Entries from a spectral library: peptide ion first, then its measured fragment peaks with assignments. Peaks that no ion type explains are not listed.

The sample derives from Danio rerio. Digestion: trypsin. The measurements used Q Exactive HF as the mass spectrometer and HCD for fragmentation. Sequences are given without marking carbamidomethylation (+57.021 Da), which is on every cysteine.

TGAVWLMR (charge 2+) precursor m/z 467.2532
131.082 147 a2
159.077 657 b2
159.090 141 W immonium
175.120 431 y1
230.114 684 b3
419.245 225 y3
605.324 999 y4
704.390 538 y5
775.425 342 y6
832.443 304 y7
How sure: 0.99